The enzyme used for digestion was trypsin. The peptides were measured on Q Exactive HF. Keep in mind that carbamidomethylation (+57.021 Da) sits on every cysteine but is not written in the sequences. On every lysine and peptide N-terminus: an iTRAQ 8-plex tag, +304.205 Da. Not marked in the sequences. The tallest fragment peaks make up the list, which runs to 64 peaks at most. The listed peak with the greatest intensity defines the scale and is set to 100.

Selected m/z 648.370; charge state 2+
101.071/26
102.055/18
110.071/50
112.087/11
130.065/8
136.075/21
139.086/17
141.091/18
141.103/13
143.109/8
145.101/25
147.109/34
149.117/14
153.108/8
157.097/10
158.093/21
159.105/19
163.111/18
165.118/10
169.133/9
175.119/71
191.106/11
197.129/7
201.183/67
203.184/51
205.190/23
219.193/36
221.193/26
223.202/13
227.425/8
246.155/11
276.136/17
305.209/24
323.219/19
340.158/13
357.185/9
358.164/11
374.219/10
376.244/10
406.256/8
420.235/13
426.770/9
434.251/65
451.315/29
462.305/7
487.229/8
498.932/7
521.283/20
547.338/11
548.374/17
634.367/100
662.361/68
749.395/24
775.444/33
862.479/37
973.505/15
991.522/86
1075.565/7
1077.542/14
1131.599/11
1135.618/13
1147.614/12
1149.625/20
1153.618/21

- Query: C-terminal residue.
  Arginine [R].

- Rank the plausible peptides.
  EIDLFQAR [90%]

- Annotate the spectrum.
  y5 634.367, y1 175.119, b3 662.361, b1 434.251, y7 862.479, b4 775.444, immonium Q 101.071, y6 749.395, y1-NH3 158.093, y4 521.283, immonium E 102.055, b2 547.338, immonium R-NH3 112.087, y2 246.155, y3 374.219, y3-NH3 357.185, a1 406.256

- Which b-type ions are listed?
  b1, b2, b3 and b4.